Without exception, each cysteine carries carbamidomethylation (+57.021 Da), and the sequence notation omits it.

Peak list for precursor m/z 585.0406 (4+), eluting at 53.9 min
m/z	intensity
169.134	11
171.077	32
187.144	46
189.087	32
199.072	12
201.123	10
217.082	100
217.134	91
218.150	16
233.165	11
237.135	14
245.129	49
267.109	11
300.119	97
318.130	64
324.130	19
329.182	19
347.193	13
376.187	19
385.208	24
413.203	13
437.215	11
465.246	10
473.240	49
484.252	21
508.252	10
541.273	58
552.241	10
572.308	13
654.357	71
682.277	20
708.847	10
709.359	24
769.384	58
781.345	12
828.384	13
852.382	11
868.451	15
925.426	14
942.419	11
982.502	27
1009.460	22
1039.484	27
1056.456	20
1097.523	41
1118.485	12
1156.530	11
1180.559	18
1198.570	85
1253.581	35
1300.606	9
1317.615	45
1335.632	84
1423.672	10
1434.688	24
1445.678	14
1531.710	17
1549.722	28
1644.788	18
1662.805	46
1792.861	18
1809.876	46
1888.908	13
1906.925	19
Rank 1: TDTIPFIDVHTDNVDIGHEAK
Probability: 99%
Other candidates: n/a
Modifications: none
Chemical formula: C102H157N27O36
Monoisotopic mass: 2336.1285 Da
Precursor mass error: +2.1 ppm
Intensity explained: 79%
Backbone bonds with an ion: 18 of 20
Precursor neutral mass: 2336.133 Da
Fragment annotation:
169.134	11	n/a
171.077	32	n/a
187.144	46	n/a
189.087	32	a2
199.072	12	b2-H2O
201.123	10	y2-NH3
217.082	100	b2
217.134	91	internal PF-CO
218.150	16	y2
233.165	11	n/a
237.135	14	internal VH
245.129	49	internal PF
267.109	11	internal HE
300.119	97	b3-H2O
318.130	64	b3
324.130	19	internal GHE
329.182	19	y3-H2O
347.193	13	y3
376.187	19	y7-H2O 2+
385.208	24	internal VDIG
413.203	13	b4-H2O
437.215	11	internal IGHE
465.246	10	internal IDVH
473.240	49	internal PFID
484.252	21	y4
508.252	10	n/a
541.273	58	y5
552.241	10	n/a
572.308	13	internal PFIDV
654.357	71	y6
682.277	20	n/a
708.847	10	y13-H2O 2+
709.359	24	n/a
769.384	58	y7
781.345	12	n/a
828.384	13	n/a
852.382	11	n/a
868.451	15	y8
925.426	14	n/a
942.419	11	n/a
982.502	27	y9
1009.460	22	n/a
1039.484	27	n/a
1056.456	20	n/a
1097.523	41	y10
1118.485	12	n/a
1156.530	11	n/a
1180.559	18	y11-H2O
1198.570	85	y11
1253.581	35	n/a
1300.606	9	n/a
1317.615	45	y12-H2O
1335.632	84	y12
1423.672	10	n/a
1434.688	24	y13
1445.678	14	n/a
1531.710	17	y14-H2O
1549.722	28	y14
1644.788	18	y15-H2O
1662.805	46	y15
1792.861	18	y16-NH3
1809.876	46	y16
1888.908	13	y17-H2O
1906.925	19	y17

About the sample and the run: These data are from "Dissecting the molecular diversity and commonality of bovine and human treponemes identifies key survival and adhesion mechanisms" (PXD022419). Sample conditions: organism: Treponema phagedenis; material: cell pellet. Proteins were digested with trypsin. What were the spectra measured on? Q Exactive.